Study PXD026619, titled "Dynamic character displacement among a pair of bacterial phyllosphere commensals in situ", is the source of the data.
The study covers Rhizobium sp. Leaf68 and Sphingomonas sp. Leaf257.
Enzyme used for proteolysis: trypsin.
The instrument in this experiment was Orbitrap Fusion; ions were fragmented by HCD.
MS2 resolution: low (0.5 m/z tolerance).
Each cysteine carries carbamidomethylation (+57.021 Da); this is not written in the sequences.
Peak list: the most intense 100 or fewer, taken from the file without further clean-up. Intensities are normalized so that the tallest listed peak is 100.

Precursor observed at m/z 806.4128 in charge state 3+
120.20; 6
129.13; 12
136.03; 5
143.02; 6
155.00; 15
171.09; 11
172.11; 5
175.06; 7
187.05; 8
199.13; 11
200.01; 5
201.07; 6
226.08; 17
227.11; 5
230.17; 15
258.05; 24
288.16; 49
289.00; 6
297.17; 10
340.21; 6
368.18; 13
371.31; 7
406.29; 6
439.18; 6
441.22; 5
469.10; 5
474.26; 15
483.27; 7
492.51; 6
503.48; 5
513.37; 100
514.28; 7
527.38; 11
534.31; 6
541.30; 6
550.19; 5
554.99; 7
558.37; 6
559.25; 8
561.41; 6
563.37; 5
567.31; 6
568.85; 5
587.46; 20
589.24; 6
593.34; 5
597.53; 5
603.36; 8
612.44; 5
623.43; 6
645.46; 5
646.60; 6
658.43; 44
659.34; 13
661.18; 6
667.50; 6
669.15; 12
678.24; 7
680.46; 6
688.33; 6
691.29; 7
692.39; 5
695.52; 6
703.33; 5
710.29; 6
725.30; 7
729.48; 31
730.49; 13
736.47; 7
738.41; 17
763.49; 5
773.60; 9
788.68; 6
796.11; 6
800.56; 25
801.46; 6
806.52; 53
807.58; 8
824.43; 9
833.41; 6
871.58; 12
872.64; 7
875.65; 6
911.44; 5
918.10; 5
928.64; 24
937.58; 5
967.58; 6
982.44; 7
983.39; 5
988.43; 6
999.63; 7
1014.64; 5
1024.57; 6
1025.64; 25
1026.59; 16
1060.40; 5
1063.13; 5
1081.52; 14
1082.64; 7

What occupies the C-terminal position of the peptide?
Arginine [R].

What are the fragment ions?
a2 230.17 | b2 or b4^2 258.05 | y2 288.16 | y4 474.26 | y11^2 513.37 | y5 587.46 | y13-H2O^2 603.36 | y13^2 612.44 | y6 658.43 | y6 iso1 659.34 | y14^2 669.15 | y7 729.48 | y7 iso1 730.49 | y8 800.56 | y8 iso1 801.46 | y9 871.58 | y9 iso1 872.64 | b8 911.44 | y10 928.64 | b9 982.44 | b9 iso1 983.39 | y11 1025.64 | y11 iso1 1026.59 | b10 1081.52 | b10 iso1 1082.64

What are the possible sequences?
AWEQSDGHAVLPTPGAAAAIADLR (prob. 99%)

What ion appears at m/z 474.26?
Ion y4 is the peak at m/z 474.26: the last 4 residues (ADLR), charge 1+.

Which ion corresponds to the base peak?
m/z 513.37 is identified as y11^2, representing the last 11 residues (PGAAAAIADLR), charge 2+.

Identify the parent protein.
Acid phosphatase (SB4_02260, A0A147J2H5, Sphingomonas sanguinis), residues 131 to 154; the same sequence is also encoded elsewhere (other genes: 2).

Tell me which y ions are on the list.
y2, y4, y5, y6, y7, y8, y9, y10, y11, y13 and y14.